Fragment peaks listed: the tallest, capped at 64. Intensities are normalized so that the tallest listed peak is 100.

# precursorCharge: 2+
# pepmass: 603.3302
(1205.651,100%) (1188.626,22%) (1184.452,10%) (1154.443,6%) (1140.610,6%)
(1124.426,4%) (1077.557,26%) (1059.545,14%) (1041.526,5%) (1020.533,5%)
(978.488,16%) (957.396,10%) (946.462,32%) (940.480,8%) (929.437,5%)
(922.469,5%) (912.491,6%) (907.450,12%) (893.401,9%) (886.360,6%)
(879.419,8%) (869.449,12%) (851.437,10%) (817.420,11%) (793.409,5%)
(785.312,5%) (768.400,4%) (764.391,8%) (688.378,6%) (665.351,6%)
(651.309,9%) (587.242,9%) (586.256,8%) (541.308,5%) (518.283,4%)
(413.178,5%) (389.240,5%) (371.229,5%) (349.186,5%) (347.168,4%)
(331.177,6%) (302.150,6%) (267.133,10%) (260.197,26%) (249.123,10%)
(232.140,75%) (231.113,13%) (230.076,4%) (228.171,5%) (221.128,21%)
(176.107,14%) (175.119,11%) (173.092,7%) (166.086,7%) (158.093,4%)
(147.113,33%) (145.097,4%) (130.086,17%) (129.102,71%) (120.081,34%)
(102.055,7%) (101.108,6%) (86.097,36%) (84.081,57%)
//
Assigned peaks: 147.113 [y1 +K], 260.197 [y2 +L], 389.240 [y3 +E], 518.283 [y4 +E], 665.351 [y5 +F], 793.409 [y6 +Q], 907.450 [y7 +N], 1020.533 [y8 +L], 1077.557 [y9 +G], 541.308 [b5], 688.378 [b6 +F], 817.420 [b7 +E], 946.462 [b8 +E], 1059.545 [b9 +L], 129.102 [y1-H2O], 130.086 [y1-NH3], 371.229 [y3-H2O], 929.437 [b8-NH3], 1041.526 [b9-H2O], 101.108 [a1], 1205.651 [precursor], 84.081 [K-NH3 immonium], 86.097 [L/I immonium], 102.055 [E immonium], 120.081 [F immonium]
Putative IDs:
* KGLNQFEELK, 0.99
Mods: none
Share of listed intensity explained: 57%
Bond coverage: 9 of 9
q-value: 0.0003
Organism: Candidatus Nitrosocaldus

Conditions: Sampled organism(s): Candidatus Nitrosocaldus cavascurensis. Sample details: material: cell membrane fraction; medium: freshwater medium with 1 mM ammonium chloride and 1 mM pyruvate; setting: bioreactor batch culture at 68 °C, pH 7.0; extract: n-dodecyl-beta-D-maltoside solubilized membrane proteins, blue-native PAGE gel bands. The protease used was trypsin. Instrument of acquisition: Q Exactive HF. Where isotope peaks gave a fragment's charge, it was converted to its singly charged m/z.